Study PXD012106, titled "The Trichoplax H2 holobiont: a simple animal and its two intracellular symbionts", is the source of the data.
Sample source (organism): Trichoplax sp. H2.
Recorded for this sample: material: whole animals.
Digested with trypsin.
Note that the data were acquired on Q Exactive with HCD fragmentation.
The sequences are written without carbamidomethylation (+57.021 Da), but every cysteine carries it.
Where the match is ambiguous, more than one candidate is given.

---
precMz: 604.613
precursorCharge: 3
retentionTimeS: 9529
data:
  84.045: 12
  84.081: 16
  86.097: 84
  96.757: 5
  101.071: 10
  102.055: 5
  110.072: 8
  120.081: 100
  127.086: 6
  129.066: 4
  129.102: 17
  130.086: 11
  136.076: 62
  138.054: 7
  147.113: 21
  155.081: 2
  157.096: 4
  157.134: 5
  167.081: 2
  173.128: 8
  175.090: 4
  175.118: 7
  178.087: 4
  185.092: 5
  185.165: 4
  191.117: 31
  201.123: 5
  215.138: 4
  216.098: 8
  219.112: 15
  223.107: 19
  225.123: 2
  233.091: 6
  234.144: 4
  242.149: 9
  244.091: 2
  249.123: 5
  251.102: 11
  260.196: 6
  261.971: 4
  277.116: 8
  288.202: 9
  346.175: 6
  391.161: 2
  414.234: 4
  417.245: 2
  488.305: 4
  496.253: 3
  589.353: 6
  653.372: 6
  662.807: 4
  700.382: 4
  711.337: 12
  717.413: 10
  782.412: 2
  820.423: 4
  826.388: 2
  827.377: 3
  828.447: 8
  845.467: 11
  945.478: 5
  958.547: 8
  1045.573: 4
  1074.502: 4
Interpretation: FAGDPSYEYEHVEIR (0.99)
Modified residues: none
Chemical formula: C82H114N20O27
Calculated monoisotopic mass: 1810.8162 Da
Intensity explained: 58%
Bond coverage: 9 of 14
Protein: Radial spoke head protein 9 homolog (TRIADDRAFT_26904, B3S0N2)
Location: 103-117
Annotated peaks: 175.118 (y1+), 288.202 (y2+), 417.245 (y3+), 653.372 (y5+), 782.412 (y6+), 945.478 (y7+), 662.807 (y10++), 711.337 (y11++), 219.112 (b2+), 391.161 (b4+), 191.117 (a2+), 101.071 (AG-CO internal), 129.066 (AG internal), 157.096 (PS-CO internal), 167.081 (PS-H2O internal), 185.092 (PS internal), 244.091 (AGD internal), 84.045 (immonium E-H2O), 86.097 (immonium L/I), 102.055 (immonium E), 110.072 (immonium H), 120.081 (immonium F), 136.076 (immonium Y)
Likely interfering peptide: YSLQQTDLIK [z=2] - 147.113 (y1+), 251.102 (b2+), 260.196 (y2+), 488.305 (y4+), 589.353 (y5+), 717.413 (y6+), 845.467 (y7+)